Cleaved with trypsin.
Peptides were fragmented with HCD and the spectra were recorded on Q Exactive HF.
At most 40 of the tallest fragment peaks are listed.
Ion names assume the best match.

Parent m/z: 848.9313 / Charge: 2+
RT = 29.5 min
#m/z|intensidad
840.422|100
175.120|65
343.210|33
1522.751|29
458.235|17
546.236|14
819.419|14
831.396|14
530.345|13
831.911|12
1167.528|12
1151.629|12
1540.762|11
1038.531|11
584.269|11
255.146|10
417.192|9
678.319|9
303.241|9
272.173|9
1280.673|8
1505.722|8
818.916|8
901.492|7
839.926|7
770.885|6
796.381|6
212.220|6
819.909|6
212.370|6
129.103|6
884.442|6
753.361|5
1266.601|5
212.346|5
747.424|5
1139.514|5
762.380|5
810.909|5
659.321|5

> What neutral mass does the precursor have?
1695.848 Da, from (m/z − 1.00728) × 2.

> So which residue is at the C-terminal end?
R, arginine.

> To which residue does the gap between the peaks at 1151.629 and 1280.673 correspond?
The peaks are 129.044 apart, matching glutamate (E) with residue mass 129.043.

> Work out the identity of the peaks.
840.422 (precursor-NH3++); 175.120 (y1); 1522.751 (b12); 546.236 (b4); 530.345 (y4); 1167.528 (b9); 1151.629 (y9); 1540.762 (y12); 584.269 (b9++); 417.192 (b3); 1280.673 (y10); 1505.722 (b12-NH3); 901.492 (y7); 839.926 (precursor-H2O++); 770.885 (y12++); 796.381 (b6); 753.361 (b12-NH3++); 1266.601 (b10); 762.380 (y12-NH3++); 659.321 (b5)

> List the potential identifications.
#1 RMEELHNQEVQKR [secure]

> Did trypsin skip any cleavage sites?
The count is 2, after R1 and K12.